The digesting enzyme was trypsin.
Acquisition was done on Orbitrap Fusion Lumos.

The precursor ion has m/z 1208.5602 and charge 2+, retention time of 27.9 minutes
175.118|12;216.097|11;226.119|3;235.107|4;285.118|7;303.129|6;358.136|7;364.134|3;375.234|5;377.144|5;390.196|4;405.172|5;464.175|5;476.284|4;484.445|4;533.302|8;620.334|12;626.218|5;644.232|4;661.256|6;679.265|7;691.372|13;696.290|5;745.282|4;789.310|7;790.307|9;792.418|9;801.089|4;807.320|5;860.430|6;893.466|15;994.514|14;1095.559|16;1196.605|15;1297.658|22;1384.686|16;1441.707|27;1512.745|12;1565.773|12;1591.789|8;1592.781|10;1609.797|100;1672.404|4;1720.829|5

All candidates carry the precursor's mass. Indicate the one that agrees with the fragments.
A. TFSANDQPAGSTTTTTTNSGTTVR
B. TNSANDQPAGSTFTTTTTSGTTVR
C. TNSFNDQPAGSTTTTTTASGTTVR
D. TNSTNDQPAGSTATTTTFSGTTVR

C
Tally of matched b and y ions: 5 for A, 7 for B, 20 for C and 7 for D.

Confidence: 99%
Assigned peaks:
m/z 175.118: y1+ +R
m/z 375.234: y3+ +TV
m/z 476.284: y4+ +T
m/z 533.302: y5+ +G
m/z 620.334: y6+ +S
m/z 691.372: y7+ +A
m/z 792.418: y8+ +T
m/z 893.466: y9+ +T
m/z 994.514: y10+ +T
m/z 1095.559: y11+ +T
m/z 1196.605: y12+ +T
m/z 1297.658: y13+ +T
m/z 1384.686: y14+ +S
m/z 1441.707: y15+ +G
m/z 1512.745: y16+ +A
m/z 1609.797: y17+ +P
m/z 216.097: b2+ +TN
m/z 303.129: b3+ +S
m/z 679.265: b6+ +FND
m/z 807.320: b7+ +Q
m/z 1591.789: y17-H2O+
m/z 1592.781: y17-NH3+
m/z 1720.829: y18-NH3+
m/z 860.430: y18-H2O++
m/z 285.118: b3-H2O+
m/z 661.256: b6-H2O+
m/z 789.310: b7-H2O+
m/z 226.119: internal QP
m/z 235.107: internal SF
m/z 358.136: internal NDQ
m/z 377.144: internal FND
m/z 464.175: internal SFND